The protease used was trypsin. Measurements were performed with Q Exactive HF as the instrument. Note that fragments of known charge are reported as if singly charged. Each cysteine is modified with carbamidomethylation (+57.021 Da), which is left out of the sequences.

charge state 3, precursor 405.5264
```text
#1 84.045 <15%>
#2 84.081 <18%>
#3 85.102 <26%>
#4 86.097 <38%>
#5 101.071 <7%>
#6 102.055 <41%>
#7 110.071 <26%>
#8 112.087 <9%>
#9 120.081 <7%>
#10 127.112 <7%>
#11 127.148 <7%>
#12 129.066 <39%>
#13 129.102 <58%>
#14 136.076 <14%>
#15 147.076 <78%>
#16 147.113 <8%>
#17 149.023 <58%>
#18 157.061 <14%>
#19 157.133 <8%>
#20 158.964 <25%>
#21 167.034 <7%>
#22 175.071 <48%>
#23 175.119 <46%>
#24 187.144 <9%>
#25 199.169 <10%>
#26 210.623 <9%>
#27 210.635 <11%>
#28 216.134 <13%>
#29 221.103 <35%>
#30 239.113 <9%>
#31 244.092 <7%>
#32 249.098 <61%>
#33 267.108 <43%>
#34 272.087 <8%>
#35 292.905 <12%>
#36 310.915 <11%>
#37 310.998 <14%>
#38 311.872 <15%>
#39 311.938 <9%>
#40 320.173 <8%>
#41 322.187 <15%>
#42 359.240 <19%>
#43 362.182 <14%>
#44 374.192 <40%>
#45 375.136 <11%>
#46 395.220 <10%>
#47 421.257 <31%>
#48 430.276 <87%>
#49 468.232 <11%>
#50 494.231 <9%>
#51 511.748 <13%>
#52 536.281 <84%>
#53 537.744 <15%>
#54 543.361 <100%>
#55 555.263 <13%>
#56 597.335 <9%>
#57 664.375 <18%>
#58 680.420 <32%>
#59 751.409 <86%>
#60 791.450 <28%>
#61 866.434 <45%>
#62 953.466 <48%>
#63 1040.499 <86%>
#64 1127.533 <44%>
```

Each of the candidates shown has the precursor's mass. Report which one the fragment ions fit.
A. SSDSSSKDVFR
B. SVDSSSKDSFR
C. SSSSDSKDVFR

The answer is C, SSSSDSKDVFR. Matched fragment ions of the b and y series: 9 for A, 3 for B and 11 for C.

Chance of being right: 0.99
What each peak is: 1040.499 = y9 | 751.409 = y6 | 536.281 = y4 | 147.076 = a2 | 175.071 = b2 | 953.466 = y8 | 175.119 = y1 | 866.434 = y7 | 1127.533 = y10 | 421.257 = y3 | 664.375 = y5 | 84.081 = imm. K-NH3 | 322.187 = y2 | 157.061 = b2-H2O | 511.748 = y9-H2O++ | 555.263 = y10-H2O++ | 468.232 = y8-H2O++ | 112.087 = imm. R-NH3 | 244.092 = b3-H2O | 120.081 = imm. F